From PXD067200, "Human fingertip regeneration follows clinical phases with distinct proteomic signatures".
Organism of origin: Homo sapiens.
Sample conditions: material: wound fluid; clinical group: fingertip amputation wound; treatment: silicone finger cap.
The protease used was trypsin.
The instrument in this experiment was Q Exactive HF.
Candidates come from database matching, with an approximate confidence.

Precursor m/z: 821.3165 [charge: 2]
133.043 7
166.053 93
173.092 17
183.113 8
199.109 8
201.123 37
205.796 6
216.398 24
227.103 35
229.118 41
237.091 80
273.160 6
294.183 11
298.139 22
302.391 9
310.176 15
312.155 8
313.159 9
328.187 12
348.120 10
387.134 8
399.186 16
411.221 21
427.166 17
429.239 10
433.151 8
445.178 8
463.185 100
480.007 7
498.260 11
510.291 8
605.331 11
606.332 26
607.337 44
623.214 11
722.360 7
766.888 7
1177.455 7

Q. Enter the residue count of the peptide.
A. Residues: 15.

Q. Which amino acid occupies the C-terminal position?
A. Methionine, i.e. M.

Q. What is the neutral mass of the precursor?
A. Applying (m/z − 1.00728) × 2 yields 1640.618 Da.

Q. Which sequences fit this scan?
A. EVVTSEDGSDC[Carbamidomethyl]PEAM[Oxidation]
Est. probability: 0.99

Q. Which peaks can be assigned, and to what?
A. y(1) 166.053 | y(2) 237.091 | y(4) 463.185 | y(5) 623.214 | b(2) 229.118 | b(3) 328.187 | b(4) 429.239 | y(2)-CH4SO 173.092 | y(3)-H2O 348.120 | y(4)-CH4SO 399.186 | y(4)-H2O 445.178 | b(3)-H2O 310.176 | b(4)-H2O 411.221 | b(5)-H2O 498.260 | a(2) 201.123 | internal-PE-CO 199.109 | internal-PE 227.103 | internal-PEA 298.139 | internal-C[Carbamidomethyl]PE 387.134 | imm C(cam) 133.043

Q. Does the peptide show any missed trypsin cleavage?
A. The peptide contains none.

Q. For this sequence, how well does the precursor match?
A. Compared with the calculated m/z (821.3164), the error amounts to +0.2 ppm.